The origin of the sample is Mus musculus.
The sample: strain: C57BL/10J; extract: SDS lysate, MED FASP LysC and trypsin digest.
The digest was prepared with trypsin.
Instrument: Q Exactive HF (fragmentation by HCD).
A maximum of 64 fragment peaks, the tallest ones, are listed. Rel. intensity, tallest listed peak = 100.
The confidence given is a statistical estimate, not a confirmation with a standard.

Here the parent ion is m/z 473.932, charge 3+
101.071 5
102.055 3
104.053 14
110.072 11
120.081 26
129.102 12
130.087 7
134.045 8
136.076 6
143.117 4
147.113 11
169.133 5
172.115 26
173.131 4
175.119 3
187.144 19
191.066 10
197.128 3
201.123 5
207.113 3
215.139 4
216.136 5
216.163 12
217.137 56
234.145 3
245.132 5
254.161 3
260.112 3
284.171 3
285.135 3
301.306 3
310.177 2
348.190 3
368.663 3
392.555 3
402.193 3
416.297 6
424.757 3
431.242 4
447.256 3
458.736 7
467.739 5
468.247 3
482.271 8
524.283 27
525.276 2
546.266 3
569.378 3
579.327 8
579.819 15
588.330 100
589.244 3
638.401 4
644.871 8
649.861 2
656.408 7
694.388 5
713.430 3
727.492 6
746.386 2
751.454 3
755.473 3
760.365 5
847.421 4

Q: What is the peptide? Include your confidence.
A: MIPRIDYDRIK
Match confidence: 99%

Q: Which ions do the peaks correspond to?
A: 588.330 y(9) 2+ | 217.137 a(2) | 579.819 y(9)-NH3 2+ | 104.053 M immonium | 129.102 y(1)-H2O | 147.113 y(1) | 579.327 y(9)-H2O 2+ | 644.871 y(10) 2+ | 482.271 int PRID | 130.087 y(1)-NH3 | 416.297 y(3) | 136.076 Y immonium | 694.388 y(5) | 245.132 b(2) | 760.365 int PRIDYD | 254.161 int PR | 392.555 y(9) 3+